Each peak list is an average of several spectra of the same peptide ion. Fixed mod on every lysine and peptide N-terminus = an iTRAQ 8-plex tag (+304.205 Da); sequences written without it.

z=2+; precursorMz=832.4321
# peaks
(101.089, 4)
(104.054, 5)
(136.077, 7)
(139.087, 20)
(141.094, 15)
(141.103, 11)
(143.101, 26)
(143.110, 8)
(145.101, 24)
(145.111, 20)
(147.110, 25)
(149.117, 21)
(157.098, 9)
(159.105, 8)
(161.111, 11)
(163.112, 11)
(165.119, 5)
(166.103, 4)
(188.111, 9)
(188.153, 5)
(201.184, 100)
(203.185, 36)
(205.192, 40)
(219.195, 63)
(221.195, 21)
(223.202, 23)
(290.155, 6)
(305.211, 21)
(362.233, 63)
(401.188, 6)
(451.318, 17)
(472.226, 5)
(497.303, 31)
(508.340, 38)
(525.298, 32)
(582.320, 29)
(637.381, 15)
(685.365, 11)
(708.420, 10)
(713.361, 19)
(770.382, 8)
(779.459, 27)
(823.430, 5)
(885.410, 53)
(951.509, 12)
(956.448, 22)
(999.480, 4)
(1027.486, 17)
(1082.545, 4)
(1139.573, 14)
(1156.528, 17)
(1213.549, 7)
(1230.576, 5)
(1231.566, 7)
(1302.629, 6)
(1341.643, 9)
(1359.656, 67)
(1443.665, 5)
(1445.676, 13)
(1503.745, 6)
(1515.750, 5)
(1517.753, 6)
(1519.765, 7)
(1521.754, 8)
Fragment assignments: y1 +K at 451.318, y2 +G at 508.340, y3 +E at 637.381, y4 +A at 708.420, y5 +A at 779.459, y7 +GD at 951.509, y8 +M at 1082.545, y9 +G at 1139.573, y10 +Y at 1302.629, b1 +G at 362.233, b2 +Y at 525.298, b3 +G at 582.320, b4 +M at 713.361, b5 +G at 770.382, b6 +D at 885.410, b7 +A at 956.448, b8 +A at 1027.486, b9 +E at 1156.528, b10 +G at 1213.549, a2 at 497.303, a4 at 685.365, a8 at 999.480, parent-18^2+ at 823.430, immonium M at 104.054, immonium Y at 136.077, whole tag at 305.211
What it could be:
* GYGMGDAAEGK, almost certain
Modified residues: only the fixed ones
Chemical formula: C57[13C]14H114N18[15N]2O23S
Share of listed intensity explained: 42%
Source protein: Pyruvate dehydrogenase E1 component (aceE, P0AFG8)
Order not fixed by the main ion series: none

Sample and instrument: The origin of the sample is Escherichia coli. Fragmentation = HCD.